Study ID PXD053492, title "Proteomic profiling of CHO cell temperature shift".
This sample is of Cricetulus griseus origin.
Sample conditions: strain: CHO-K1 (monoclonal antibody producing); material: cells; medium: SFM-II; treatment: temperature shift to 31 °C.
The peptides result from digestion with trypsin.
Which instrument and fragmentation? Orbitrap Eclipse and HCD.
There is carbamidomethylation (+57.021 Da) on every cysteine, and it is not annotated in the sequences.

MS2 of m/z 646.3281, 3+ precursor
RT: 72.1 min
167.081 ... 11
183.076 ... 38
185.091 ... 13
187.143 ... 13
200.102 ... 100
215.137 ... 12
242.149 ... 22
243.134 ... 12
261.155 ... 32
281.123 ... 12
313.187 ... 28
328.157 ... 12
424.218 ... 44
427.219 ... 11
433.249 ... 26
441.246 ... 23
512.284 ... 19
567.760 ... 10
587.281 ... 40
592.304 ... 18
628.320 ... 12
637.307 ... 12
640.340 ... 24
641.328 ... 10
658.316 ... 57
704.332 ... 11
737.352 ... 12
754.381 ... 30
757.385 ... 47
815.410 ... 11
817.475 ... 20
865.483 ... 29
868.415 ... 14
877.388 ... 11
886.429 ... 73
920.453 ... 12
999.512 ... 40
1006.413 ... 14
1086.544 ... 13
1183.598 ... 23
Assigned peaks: 167.081 -> int. PS-H2O; 183.076 -> b2-NH3; 185.091 -> int. PS; 200.102 -> b2; 215.137 -> int. IE-CO; 242.149 -> int. QI; 243.134 -> int. IE; 261.155 -> y2; 313.187 -> b3; 424.218 -> y3; 427.219 -> int. PSIE; 441.246 -> b4; 512.284 -> b5; 587.281 -> y4; 592.304 -> y10^2+; 640.340 -> b6; 658.316 -> y5; 737.352 -> b7-NH3; 754.381 -> b7; 757.385 -> y6; 868.415 -> y7-H2O; 886.429 -> y7; 920.453 -> b9-H2O; 999.512 -> y8; 1086.544 -> y9; 1183.598 -> y10
Hits: {"AQIQAQNPSIEVAYYNK": "confident, 99%"}
PTMs: none
Chemical formula: C86H133N23O28
Theoretical neutral mass: 1935.9690 Da
Mass error: -3.4 ppm
Bonds covered: 14 of 16
Organism: Cricetulus griseus